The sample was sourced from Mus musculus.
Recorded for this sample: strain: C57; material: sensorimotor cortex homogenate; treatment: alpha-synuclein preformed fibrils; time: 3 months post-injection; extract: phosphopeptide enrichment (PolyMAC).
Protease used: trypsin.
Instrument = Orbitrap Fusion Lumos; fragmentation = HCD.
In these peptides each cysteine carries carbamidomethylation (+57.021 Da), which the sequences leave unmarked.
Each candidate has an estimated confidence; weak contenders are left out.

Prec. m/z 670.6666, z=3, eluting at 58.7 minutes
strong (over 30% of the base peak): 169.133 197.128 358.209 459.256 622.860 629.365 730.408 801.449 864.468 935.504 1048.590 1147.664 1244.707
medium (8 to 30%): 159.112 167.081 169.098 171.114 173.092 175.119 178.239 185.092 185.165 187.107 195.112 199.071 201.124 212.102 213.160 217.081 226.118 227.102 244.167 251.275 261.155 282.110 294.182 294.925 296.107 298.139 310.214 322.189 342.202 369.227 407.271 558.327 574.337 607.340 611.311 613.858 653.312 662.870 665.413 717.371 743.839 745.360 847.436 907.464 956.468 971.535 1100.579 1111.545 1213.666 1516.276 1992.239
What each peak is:
261.155  y2
358.209  y3
459.256  y4
558.327  y5
629.365  y6
730.408  y7
801.449  y8
971.535  y10
1100.579  y11
1213.666  y12
607.340  y12^2
187.107  b2
662.870  y13-NH3^2
169.098  b2-H2O
298.139  b3-H2O
1111.545  b11-H3PO4
159.112  a2
Best hit: VSES[+79.9663]EGKLEGLATAVTPNK
Estimated probability: 0.70
Close rivals: VS[+79.9663]ESEGKLEGLATAVTPNK (0.30)
Protein's organism: Mus musculus